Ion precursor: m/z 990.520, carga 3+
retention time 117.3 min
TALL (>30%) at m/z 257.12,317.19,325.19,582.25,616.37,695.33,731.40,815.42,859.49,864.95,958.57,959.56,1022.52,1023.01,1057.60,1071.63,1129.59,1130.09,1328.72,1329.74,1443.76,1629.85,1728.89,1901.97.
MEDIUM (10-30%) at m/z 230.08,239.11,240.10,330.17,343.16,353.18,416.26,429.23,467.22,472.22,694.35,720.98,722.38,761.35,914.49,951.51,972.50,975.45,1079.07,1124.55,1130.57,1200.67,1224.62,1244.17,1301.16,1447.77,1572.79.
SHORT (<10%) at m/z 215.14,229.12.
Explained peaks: 317.19 y3 +AAR; 416.26 y4 +V; 616.37 y6 +SL; 731.40 y7 +D; 859.49 y8 +K; 958.57 y9 +V; 1071.63 y10 +I; 1200.67 y11 +E; 1443.76 y13 +DQ; 1572.79 y14 +E; 1629.85 y15 +G; 815.42 y15^2; 1728.89 y16 +V; 864.95 y16^2; 914.49 y17^2 +V; 1022.52 y19^2 +TD; 1079.07 y20^2 +L; 1129.59 y21^2 +T; 257.12 b3 +QGA; 239.11 b3-H2O; 240.10 b3-NH3; 353.18 b4-NH3; 467.22 b5-H2O; 582.25 b6-NH3; 694.35 b7-H2O; 695.33 b7-NH3; 1124.55 b11-H2O; 230.08 internal DN; 330.17 internal LTD; 343.16 internal IDN; 429.23 internal LTDV; 1023.01 y19^2 isotope; 1130.09 y21^2 isotope
Best match: QGAIDNLTLTDVVGEDQEIVKDSLVAAR (almost certain)
Modified residues: none
Calculated mass: 2968.5353 Da
Bond coverage: 17 of 27
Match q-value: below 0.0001
Protein match: Wall-associated protein (wapA, P11000)
Measured neutral mass: 2968.538 Da
Stretches of unproven order: Q1-A3, I4-L7, T10-D11, D16-Q17, S23-L24, A26-R28

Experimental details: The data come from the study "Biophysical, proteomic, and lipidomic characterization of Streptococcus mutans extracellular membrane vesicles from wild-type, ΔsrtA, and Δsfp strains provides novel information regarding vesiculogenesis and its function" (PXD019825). The sample comes from Streptococcus mutans serotype C. Conditions of this sample: material: cytoplasmic membrane; medium: Terleckyj defined medium; genotype: srtA deletion. Digestion enzyme: trypsin. Instrument = Q Exactive HF.